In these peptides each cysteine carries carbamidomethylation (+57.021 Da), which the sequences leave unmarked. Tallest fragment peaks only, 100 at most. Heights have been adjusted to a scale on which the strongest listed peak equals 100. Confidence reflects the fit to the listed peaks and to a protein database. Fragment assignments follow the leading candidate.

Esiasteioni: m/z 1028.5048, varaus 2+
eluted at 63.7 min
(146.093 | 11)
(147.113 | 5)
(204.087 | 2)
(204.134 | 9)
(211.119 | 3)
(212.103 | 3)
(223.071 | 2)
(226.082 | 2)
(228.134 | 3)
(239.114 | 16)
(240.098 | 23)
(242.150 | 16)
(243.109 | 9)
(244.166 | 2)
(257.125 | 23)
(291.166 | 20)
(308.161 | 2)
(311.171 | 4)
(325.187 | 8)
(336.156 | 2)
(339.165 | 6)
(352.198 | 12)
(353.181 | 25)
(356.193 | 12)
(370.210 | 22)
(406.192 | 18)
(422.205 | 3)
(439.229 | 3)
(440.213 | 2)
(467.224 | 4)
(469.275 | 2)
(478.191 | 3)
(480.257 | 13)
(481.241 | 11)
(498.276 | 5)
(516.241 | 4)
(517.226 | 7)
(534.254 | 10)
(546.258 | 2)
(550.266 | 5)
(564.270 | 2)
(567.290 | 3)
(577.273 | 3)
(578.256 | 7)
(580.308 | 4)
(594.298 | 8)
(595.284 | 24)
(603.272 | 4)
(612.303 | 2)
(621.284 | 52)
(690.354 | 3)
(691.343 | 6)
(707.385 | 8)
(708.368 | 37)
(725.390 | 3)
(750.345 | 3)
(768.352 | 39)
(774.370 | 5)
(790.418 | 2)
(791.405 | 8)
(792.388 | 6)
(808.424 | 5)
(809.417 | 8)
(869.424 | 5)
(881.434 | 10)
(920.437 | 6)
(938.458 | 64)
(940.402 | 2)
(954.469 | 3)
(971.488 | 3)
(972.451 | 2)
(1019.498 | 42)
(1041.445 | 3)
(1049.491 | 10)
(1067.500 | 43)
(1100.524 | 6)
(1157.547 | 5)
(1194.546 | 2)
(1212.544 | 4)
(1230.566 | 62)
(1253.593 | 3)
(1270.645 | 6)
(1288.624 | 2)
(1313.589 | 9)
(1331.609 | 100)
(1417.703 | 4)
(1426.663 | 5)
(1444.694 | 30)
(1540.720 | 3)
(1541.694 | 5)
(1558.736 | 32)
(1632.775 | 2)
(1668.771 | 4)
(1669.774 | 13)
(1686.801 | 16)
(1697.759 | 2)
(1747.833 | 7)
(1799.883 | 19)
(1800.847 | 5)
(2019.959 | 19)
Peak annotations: 1331.609 y12 | 938.458 y9 | 1230.566 y11 | 621.284 y6 | 1067.500 y10 | 1019.498 p-H2O²⁺ | 768.352 y7 | 708.368 b6-NH3 | 1558.736 y14 | 1444.694 y13 | 353.181 b3-NH3 | 595.284 b5-NH3 | 257.125 b2 | 240.098 b2-NH3 | 370.210 b3 | 291.166 y3 | 1799.883 y16 | 406.192 y4 | 239.114 b2-H2O | 1686.801 y15 | 242.150 int QL | 1669.774 y15-NH3 | 480.257 b4-H2O | 356.193 int LQN | 352.198 b3-H2O | 481.241 b4-NH3 | 1049.491 y10-H2O | 881.434 y8 | 534.254 y5 | 243.109 int QN | 1313.589 y12-H2O | 204.134 y2 | 809.417 b7-NH3 | 707.385 b6-H2O | 594.298 b5-H2O | 1747.833 b15-H2O | 517.226 y5-NH3 | 1270.645 b11-H2O | 920.437 y9-H2O | 808.424 b7-H2O | 1157.547 b10-H2O | 147.113 y1 | 1417.703 b12-H2O | 516.241 y5-H2O | 603.272 y6-H2O | 1668.771 y15-H2O | 1212.544 y11-H2O | 228.134 int NL | 725.390 b6 | 971.488 b8-H2O | 750.345 y7-H2O | 1540.720 y14-H2O | 478.191 int FSQD | 612.303 b5 | 469.275 int LQNL
Top candidate: QQLQNLTYEGLFSQDSGK
Reliability: near certain
PTMs: none; Molecular formula: C89H138N24O32; Explained intensity: 84%; Bond coverage: 16 of 17; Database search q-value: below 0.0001; From protein: Non-repetitive nucleoporin (SMACR_01145, A0A8S8ZP08); Protein positions: 828-845; Species: Sordaria macrospora; Order taken from the database: none

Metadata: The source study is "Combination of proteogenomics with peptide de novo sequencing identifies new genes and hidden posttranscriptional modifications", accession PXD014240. The sample derives from Sordaria macrospora. The sample: strain: R19027 (wild type); genotype: wild type; genome: PRJNA391581; material: mycelium; time: 7 days; medium: BMM liquid medium; method: trypsin digestion, pH 8. Peptides were produced with trypsin as the protease.